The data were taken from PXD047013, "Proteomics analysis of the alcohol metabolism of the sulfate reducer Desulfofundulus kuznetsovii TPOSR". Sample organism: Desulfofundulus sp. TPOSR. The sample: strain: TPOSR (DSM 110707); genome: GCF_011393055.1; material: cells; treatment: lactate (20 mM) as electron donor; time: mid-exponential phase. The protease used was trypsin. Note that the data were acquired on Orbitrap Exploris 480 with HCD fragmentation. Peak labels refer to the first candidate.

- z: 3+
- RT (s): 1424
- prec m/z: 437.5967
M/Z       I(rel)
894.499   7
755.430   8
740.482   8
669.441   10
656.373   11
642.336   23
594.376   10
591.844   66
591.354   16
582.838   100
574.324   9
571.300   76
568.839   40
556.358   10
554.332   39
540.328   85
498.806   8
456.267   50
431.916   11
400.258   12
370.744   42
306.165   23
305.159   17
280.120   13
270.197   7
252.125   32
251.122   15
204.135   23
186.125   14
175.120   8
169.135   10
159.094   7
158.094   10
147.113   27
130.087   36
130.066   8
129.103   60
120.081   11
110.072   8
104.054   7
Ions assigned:
129.103	y1-H2O
130.087	y1-NH3
147.113	y1
159.094	imm W
186.125	y2-H2O
204.135	y2
270.197	b2
370.744	y7++
400.258	y4
431.916	precursor-NH3+++
456.267	b3
554.332	b9++
556.358	y5
568.839	y10-H2O++
571.300	b4
574.324	b10-NH3++
582.838	b10++
642.336	b5
669.441	y6
740.482	y7
755.430	b6
894.499	b7-NH3
Likeliest peptide: RLWDALRPVGK
Match probability: 99%
Not ruled out: none in contention
Molecular formula: C60H99N19O14 | Calculated monoisotopic mass: 1309.7619 Da | Bonds covered: 8 of 10 | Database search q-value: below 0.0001 | From protein: Sporulation-control protein (SAMN02745219_00690, A0A1M6CIJ0) | Location: 245-255